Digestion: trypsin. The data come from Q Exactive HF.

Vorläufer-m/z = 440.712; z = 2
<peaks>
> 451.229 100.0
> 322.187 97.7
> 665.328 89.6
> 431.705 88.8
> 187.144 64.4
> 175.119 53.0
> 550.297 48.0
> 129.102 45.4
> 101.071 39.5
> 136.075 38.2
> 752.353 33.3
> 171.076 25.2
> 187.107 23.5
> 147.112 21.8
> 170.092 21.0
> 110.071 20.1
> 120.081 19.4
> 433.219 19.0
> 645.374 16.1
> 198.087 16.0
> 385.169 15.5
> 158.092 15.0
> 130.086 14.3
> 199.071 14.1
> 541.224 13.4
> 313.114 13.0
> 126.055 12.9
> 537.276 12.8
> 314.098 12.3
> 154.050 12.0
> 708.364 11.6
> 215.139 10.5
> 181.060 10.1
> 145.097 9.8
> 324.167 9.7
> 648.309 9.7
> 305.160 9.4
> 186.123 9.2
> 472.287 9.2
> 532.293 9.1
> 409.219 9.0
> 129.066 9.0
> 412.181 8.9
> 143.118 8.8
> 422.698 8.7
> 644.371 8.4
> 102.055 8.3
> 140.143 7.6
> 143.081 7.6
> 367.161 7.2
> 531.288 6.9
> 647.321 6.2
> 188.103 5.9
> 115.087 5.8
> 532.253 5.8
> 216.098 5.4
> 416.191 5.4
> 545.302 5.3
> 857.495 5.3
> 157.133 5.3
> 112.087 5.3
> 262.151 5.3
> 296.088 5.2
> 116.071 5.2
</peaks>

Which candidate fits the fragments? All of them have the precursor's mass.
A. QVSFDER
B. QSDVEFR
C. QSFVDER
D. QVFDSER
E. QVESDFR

It's B: QSDVEFR.

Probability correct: 99%
Peak labels: {"a1": 101.071, "immonium E": 102.055, "immonium R-NH3": 112.087, "immonium F": 120.081, "y1-NH3": 158.092, "y1": 175.119, "a2": 188.103, "b2-H2O": 198.087, "b2-NH3": 199.071, "b2": 216.098, "y2-NH3": 305.160, "b3-H2O": 313.114, "b3-NH3": 314.098, "y2": 322.187, "b4-H2O": 412.181, "p-H2O++": 431.705, "y3-H2O": 433.219, "y3": 451.229, "b5-H2O": 541.224, "y4": 550.297, "y5": 665.328, "y6": 752.353}